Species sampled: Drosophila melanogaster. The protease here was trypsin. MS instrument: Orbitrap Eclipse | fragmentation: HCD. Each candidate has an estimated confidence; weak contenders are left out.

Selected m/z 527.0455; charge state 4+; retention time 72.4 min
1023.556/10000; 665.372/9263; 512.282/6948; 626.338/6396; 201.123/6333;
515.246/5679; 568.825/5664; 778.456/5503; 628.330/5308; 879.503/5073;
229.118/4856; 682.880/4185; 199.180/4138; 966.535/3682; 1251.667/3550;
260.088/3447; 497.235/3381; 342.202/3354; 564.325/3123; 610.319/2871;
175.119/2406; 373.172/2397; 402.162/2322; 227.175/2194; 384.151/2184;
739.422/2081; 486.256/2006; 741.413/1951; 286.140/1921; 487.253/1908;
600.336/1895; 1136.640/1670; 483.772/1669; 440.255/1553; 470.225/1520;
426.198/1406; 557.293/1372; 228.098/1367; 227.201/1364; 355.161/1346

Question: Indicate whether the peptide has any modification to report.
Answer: None.

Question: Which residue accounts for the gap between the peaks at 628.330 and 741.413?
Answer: Delta = 113.083; match: leucine or isoleucine (L/I) (residue mass 113.084).

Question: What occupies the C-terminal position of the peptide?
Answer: The residue is arginine (R).

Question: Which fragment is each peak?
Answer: 175.119 is y1 +R | 564.325 is y4 +NFK | 665.372 is y5 +T | 778.456 is y6 +L | 879.503 is y7 +T | 440.255 is y7(2+) | 966.535 is y8 +S | 483.772 is y8(2+) | 1023.556 is y9 +G | 512.282 is y9(2+) | 1136.640 is y10 +L | 568.825 is y10(2+) | 1251.667 is y11 +D | 626.338 is y11(2+) | 682.880 is y12(2+) +I | 739.422 is y13(2+) +I | 402.162 is b5 | 515.246 is b6 +L | 628.330 is b7 +I | 741.413 is b8 +I | 384.151 is b5-18 | 497.235 is b6-18 | 610.319 is b7-18 | 487.253 is a6 | 600.336 is a7 | 199.180 is int LI-28 | 201.123 is int DL-28 | 227.175 is int LI | 229.118 is int DL | 260.088 is int SGD | 286.140 is int GDL | 342.202 is int DLI | 373.172 is int SGDL

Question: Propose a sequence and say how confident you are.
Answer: AASGDLIIIDLGSTLTNFKR (high)

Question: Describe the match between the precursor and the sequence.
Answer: That is an error of 0.0 ppm, since the calculated m/z is 527.0455.

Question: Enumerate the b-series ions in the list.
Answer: b5, b6, b7 and b8.

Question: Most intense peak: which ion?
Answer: The peak at m/z 1023.556 is y9: the last 9 residues (GSTLTNFKR), charge 1+.